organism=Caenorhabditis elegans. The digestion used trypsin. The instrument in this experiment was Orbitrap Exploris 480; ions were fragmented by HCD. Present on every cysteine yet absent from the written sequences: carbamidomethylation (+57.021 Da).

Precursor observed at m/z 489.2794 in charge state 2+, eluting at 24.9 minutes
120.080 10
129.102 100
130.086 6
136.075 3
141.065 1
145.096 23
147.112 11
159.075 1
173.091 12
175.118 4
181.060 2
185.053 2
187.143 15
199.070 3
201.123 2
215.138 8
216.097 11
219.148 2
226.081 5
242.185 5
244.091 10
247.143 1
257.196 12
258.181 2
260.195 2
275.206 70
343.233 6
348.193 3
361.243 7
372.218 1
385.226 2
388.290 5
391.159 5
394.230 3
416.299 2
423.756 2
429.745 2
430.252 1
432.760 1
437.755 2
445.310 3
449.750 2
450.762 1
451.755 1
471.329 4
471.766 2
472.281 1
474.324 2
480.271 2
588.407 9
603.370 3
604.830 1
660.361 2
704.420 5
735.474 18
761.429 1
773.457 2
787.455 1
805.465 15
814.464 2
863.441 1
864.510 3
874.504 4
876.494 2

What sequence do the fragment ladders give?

The 2+ precursor at m/z 489.2794 corresponds to a neutral mass of 976.544 Da.

y ladder (C-terminus first), start = water + proton (19.018):
y1 147.112: +128.094 = K
y2 260.195: +113.083 = L/I
y3 361.243: +101.048 = T
y4 474.324: +113.081 = L/I
y5 603.370: +129.046 = E
y6 704.420: +101.050 = T
y7 805.465: +101.045 = T
y8 876.494: +71.029 = A
Delta (MH+ - last y): 101.06 = T

Matched to TATTEITLK, 976.544 Da calc. The ladders do not distinguish L from I.

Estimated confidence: 99%
Explained peaks:
m/z 129.10: y1-H2O
m/z 130.09: y1-NH3
m/z 145.10: a2
m/z 147.11: y1
m/z 173.09: b2
m/z 242.19: y2-H2O
m/z 260.20: y2
m/z 343.23: y3-H2O
m/z 361.24: y3
m/z 394.23: y7-H2O^2
m/z 429.75: y8-H2O^2
m/z 474.32: y4
m/z 480.27: precursor-H2O^2
m/z 603.37: y5
m/z 704.42: y6
m/z 787.46: y7-H2O
m/z 805.47: y7
m/z 876.49: y8